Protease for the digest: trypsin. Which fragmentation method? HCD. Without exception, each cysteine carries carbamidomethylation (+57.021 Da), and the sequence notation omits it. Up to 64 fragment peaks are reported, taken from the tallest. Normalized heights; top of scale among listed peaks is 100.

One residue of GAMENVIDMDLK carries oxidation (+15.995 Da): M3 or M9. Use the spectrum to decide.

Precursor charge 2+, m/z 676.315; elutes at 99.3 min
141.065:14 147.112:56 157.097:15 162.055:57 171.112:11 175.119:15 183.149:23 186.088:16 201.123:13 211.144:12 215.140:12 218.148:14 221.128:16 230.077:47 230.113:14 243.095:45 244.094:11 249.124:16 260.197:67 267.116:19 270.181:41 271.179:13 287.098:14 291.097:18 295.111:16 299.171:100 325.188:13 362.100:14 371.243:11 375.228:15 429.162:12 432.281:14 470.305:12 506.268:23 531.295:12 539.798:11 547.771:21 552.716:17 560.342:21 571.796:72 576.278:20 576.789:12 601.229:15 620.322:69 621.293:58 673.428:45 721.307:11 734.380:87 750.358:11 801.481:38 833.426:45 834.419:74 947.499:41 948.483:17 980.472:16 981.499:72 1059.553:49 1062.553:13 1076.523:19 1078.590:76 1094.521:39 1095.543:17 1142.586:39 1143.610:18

It sits on M3: GAM(+15.99)ENVIDMDLK. y5 at 621.293, y6 at 734.380 and y8 at 947.499 can be explained by M3 but not by M9.

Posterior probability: 0.99
Marked peaks:
147.112  y1 +K
260.197  y2 +L
375.228  y3 +D
506.268  y4 +M
621.293  y5 +D
734.380  y6 +I
947.499  y8 +NV
1076.523  y9 +E
601.229  b6-NH3
362.100  int(DMD)